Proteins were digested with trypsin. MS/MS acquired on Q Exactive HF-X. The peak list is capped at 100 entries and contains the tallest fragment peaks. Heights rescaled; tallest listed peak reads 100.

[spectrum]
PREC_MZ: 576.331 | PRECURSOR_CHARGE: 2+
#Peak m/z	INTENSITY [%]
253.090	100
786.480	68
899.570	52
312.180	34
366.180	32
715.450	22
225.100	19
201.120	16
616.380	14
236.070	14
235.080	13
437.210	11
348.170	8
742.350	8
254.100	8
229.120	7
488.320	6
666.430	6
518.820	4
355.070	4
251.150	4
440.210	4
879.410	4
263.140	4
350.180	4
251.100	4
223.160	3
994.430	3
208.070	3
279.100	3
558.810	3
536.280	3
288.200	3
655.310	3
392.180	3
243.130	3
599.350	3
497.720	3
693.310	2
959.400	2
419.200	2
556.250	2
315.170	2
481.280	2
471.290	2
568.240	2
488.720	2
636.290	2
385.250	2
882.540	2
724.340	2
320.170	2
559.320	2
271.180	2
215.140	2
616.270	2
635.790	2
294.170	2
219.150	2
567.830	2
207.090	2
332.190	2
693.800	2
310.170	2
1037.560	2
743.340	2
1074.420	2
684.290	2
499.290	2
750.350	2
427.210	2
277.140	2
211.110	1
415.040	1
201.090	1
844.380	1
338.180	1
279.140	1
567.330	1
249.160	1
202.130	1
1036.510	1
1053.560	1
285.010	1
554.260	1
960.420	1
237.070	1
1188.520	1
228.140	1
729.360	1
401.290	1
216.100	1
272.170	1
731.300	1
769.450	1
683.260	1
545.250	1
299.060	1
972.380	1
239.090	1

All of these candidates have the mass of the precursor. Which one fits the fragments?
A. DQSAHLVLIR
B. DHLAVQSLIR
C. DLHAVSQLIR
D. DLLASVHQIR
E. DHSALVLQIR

It's B: DHLAVQSLIR. The number of matched b and y ions is 3 for A, 12 for B, 10 for C, 4 for D and 4 for E.

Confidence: very high
Matched peaks: 216.100 internal QS | 225.100 a2 | 235.080 b2-H2O | 251.150 internal HL | 253.090 b2 | 271.180 y2-NH3 | 288.200 y2 | 338.180 a3 | 348.170 b3-H2O | 366.180 b3 | 401.290 y3 | 419.200 b4-H2O | 437.210 b4 | 471.290 y4-NH3 | 488.320 y4 | 518.820 y9++ | 536.280 b5 | 567.330 prec-H2O++ | 567.830 prec-H2O++ isotope | 599.350 y5-NH3 | 616.380 y5 | 715.450 y6 | 769.450 y7-NH3 | 786.480 y7 | 882.540 y8-NH3 | 899.570 y8